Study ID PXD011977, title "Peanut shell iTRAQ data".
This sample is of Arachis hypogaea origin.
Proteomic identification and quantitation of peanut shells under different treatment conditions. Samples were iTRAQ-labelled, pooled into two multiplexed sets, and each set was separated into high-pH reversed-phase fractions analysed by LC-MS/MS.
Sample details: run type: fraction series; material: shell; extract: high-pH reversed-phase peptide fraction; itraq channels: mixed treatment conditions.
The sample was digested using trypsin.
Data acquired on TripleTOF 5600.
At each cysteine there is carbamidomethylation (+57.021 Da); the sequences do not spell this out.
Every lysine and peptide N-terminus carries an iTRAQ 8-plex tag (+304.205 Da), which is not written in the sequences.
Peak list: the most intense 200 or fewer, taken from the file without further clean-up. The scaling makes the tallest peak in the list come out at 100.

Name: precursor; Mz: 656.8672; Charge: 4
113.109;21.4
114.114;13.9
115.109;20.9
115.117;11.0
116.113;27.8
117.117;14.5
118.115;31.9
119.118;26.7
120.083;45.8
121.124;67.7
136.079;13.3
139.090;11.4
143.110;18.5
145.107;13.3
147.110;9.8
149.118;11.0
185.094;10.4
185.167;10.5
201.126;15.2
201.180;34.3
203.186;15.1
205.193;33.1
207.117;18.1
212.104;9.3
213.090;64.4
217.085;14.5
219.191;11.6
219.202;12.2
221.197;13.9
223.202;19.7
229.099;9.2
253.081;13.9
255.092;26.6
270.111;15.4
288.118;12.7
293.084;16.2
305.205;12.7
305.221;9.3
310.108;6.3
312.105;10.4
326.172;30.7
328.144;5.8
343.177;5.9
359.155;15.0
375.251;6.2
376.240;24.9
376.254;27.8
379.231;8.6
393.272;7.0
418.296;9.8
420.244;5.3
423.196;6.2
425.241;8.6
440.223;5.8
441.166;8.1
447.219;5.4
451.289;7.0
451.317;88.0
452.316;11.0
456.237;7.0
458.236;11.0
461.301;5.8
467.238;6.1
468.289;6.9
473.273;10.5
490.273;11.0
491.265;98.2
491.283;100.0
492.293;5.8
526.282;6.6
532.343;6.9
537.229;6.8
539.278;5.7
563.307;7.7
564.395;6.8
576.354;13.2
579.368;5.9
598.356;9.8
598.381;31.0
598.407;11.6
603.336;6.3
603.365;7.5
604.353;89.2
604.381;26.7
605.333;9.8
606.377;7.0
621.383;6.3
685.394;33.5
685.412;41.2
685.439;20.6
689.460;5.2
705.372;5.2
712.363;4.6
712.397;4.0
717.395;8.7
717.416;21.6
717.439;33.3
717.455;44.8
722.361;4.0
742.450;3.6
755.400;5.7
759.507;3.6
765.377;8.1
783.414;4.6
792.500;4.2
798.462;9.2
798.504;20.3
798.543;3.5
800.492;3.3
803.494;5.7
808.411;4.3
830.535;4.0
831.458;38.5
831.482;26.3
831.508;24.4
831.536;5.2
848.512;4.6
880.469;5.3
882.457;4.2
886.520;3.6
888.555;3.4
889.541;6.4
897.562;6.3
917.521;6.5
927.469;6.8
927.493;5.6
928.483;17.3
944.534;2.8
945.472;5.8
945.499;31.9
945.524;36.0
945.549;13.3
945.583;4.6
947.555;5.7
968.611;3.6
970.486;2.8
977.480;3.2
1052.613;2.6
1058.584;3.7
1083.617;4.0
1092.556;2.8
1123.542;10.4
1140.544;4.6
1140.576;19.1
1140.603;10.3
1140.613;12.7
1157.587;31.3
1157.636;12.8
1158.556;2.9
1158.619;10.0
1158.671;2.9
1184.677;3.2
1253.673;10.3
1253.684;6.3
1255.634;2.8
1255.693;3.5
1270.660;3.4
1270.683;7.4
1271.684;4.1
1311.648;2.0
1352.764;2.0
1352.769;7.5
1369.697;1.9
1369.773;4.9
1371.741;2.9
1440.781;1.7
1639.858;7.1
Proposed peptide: ADLINNPDLVATDAVISFK - 99%
Theoretical neutral mass: 2623.4682 Da | Explained intensity: 38% | Bonds covered: 17 of 18 | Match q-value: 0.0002 | Source protein: Chitinase (Class II) (chi2;2, Q42515) | Residues: 156-174 | Observed mass: 2623.440 Da
Matched peaks: reporter (113.109) | reporter (114.114) | reporter (115.109) | reporter (115.117) | reporter (116.113) | reporter (117.117) | reporter (118.115) | reporter (119.118) | internal ATD (288.118) | internal ATDA (359.155) | b1 (376.254) | y1 (451.317) | y1 13C (452.316) | b2 (491.283) | a3 (576.354) | y2 (598.381) | b3 (604.353) | y3 (685.412) | b4 (717.439) | y4 (798.504) | y13-18^2 (831.458) | b5 (831.482) | y5 (897.562) | b6-17 (928.483) | y15-18^2 (945.499) | b6 (945.524) | y6 (968.611) | y17-18^2 (1058.584) | y7 (1083.617) | b8-17 (1140.576) | b8 (1157.587) | y8 (1184.677) | b9-17 (1253.673) | y9 (1255.693) | b9 (1270.683) | b9 13C (1271.684) | b10 (1369.773) | b11 (1440.781) | b13-17 (1639.858)